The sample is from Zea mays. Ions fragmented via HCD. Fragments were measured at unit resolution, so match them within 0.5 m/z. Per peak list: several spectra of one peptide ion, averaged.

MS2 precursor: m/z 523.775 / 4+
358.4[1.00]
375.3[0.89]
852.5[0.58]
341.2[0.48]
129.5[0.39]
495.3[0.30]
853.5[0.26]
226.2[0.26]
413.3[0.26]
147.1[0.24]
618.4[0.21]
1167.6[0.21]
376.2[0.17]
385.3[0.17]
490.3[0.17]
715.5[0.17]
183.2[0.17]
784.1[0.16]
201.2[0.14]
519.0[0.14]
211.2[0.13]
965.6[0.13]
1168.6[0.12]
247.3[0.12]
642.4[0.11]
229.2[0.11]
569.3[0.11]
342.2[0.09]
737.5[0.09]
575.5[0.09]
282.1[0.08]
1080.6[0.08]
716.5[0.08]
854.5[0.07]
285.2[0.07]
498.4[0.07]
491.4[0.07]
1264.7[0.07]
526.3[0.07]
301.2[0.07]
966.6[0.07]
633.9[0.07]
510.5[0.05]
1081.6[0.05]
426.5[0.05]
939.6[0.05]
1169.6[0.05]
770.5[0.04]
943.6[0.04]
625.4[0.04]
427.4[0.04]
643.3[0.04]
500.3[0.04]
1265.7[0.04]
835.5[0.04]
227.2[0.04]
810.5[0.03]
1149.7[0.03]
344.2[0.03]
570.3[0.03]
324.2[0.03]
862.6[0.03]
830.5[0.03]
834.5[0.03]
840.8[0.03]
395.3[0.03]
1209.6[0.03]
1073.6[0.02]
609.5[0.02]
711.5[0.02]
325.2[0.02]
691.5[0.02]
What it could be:
#1 LPSDLPLFHEIDPKDPMK (prob. 0.99)
Modified residues: none
Elemental formula: C96H150N22O28S
Peak assignments: y1 147.1, y3 375.3, y4 490.3, y5 618.4, y6 715.5, y7 830.5, y8 943.6, y10 1209.6, y13++ 784.1, b2 211.2, b4 413.3, b5 526.3, b10 1149.7, b10++ 575.5, b4-H2O 395.3, a2 183.2, a4 385.3, a5 498.4, y9+++ or y6++ 358.4, y3 isotope 376.2, y4 isotope 491.4, y6 isotope 716.5